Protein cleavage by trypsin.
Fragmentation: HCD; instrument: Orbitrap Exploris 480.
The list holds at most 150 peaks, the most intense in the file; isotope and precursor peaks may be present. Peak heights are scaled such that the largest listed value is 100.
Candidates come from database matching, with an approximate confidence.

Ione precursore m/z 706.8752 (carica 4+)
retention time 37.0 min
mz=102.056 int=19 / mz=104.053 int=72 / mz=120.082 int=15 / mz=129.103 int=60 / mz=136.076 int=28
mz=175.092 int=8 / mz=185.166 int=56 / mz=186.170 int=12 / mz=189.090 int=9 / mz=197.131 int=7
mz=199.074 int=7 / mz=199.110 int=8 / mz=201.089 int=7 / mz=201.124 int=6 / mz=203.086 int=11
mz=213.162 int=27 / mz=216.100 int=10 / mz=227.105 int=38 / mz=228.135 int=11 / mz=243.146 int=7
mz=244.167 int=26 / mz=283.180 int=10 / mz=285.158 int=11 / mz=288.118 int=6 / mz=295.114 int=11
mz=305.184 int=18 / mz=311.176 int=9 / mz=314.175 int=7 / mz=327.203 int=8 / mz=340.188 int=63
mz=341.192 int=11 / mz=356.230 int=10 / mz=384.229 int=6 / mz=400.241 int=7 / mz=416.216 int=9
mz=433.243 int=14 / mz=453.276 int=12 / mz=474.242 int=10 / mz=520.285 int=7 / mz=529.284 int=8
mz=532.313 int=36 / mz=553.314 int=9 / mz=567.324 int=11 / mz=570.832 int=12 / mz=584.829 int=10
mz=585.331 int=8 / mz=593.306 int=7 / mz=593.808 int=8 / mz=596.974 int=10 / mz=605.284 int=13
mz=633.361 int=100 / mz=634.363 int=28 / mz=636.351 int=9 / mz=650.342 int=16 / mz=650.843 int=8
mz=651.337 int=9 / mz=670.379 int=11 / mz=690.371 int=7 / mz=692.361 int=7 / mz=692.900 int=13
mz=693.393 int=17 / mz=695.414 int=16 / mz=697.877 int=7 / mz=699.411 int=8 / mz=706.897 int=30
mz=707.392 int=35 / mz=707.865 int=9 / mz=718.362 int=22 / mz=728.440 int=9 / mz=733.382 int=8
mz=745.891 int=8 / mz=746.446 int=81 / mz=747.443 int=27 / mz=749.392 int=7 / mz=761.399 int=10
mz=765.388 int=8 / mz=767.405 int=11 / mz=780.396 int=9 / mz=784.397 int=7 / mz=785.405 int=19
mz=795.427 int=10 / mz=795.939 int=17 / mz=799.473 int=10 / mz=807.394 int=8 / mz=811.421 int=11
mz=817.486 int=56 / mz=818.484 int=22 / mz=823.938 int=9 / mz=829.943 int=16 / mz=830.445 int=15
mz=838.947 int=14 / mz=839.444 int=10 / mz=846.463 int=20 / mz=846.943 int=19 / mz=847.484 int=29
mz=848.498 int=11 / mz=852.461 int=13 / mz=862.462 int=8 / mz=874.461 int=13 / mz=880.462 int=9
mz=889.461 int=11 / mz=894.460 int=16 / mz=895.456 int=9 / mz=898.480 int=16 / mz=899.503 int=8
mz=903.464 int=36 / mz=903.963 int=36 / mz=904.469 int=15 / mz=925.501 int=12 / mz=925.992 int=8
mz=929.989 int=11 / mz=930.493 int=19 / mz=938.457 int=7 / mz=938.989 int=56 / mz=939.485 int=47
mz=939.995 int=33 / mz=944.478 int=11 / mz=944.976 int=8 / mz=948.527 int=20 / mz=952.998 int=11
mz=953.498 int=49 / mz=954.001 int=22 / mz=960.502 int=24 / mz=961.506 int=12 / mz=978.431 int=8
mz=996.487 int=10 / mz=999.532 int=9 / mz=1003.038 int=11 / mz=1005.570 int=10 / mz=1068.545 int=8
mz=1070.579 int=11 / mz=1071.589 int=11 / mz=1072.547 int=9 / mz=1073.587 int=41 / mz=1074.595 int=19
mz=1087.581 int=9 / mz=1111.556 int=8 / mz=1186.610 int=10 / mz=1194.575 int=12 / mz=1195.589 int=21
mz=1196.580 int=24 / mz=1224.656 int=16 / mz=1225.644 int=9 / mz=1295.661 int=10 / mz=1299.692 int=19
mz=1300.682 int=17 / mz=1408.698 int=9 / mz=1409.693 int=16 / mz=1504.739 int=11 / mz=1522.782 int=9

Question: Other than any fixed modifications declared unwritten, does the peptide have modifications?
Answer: The answer is no.

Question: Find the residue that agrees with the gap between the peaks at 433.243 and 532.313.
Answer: Observed 99.070, residue mass 99.068, matched to valine (V).

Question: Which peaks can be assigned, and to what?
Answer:
y3 +TGK 305.18
y4 +Q 433.24
y5 +V 532.31
y6 +T 633.36
y7 +L 746.45
y8 +A 817.49
y9 +M 948.53
b2 +EA 201.09
b3 +I 314.18
b6 +KDI 670.38
b7 +D 785.41
b8 +L 898.48
b9 +T 999.53
b10 +A 1070.58
b13++ +KYE 745.89
b14++ +V 795.43
b15++ +S 838.95
b16++ +E 903.46
b17++ +A 938.99
b24+++ 874.46
y1-H2O 129.10
y4-NH3 416.22
y7-H2O 728.44
y8-H2O 799.47
y8-H2O++ 400.24
b7-H2O 767.41
b15-H2O++ 829.94
b16-H2O++ 894.46
b17-H2O++ 929.99
b20-H2O++ 1087.58
a1 102.06
internal AM-CO 175.09
internal TV 201.12
internal AM 203.09
internal VQ 228.14
internal SEA 288.12
M immonium 104.05
Y immonium 136.08
y6 13C 634.36
y7 13C 747.44
y8 13C 818.48
b15-H2O++ 13C 830.45
b15++ 13C 839.44
b16++ 13C 903.96
b16++ 13C2 904.47
b17-H2O++ 13C 930.49
b17++ 13C 939.49
b17++ 13C2 940.00
b10 13C 1071.59

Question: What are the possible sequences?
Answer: EAIKDIDLTAKYEVSEAMALTVQTGK - 99%

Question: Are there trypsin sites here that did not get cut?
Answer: The missed-cleavage count is 2, with no cut after K4 and K11.

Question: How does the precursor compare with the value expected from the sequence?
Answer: The mass error is +5.0 ppm, as the calculated m/z is 706.8717.